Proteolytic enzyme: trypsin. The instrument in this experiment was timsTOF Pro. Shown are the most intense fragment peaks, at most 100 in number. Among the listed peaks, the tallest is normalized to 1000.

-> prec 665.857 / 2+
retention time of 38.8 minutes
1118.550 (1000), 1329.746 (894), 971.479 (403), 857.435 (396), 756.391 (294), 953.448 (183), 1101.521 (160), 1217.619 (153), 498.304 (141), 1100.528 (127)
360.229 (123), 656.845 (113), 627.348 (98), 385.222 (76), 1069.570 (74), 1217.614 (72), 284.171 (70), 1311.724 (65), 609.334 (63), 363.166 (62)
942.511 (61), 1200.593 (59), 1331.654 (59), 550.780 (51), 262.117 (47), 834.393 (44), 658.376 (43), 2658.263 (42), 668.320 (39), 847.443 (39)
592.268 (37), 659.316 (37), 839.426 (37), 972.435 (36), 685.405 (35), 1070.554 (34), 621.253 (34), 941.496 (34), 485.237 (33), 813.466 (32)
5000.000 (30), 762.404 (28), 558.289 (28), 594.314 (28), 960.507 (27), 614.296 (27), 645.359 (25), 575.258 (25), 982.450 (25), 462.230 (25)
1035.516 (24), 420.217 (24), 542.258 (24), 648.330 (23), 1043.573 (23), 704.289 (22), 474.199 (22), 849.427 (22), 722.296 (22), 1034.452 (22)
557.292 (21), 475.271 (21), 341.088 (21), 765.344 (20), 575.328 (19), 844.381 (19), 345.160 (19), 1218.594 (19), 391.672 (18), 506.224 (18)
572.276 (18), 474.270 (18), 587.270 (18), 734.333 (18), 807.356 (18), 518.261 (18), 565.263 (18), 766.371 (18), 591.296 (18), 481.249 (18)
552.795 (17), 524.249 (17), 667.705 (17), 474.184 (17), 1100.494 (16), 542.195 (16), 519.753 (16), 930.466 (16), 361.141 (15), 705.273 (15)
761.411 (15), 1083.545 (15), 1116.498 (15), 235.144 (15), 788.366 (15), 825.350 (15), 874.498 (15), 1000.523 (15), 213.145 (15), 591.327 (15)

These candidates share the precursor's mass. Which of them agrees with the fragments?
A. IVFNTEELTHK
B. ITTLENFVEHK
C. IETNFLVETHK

IVFNTEELTHK, labeled A. Totals of matched b and y ions: 12 for A, 2 for B and 3 for C.

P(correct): 99%
Ion assignments:
y2	284.171
y3	385.222
y4	498.304
y5	627.348
y6	756.391
y7	857.435
y8	971.479
y9	1118.550
y10	1217.614
b3	360.229
b4	474.270
b5	575.328
y5-18	609.334
y7-18	839.426
y7-18^2	420.217
y9-18	1100.528
y9-17	1101.521
y9-18^2	550.780
y10-17	1200.593
b5-17	558.289
precursor-18^2	656.845
internal FN	262.117
internal FNT	363.166
internal NTEE	474.184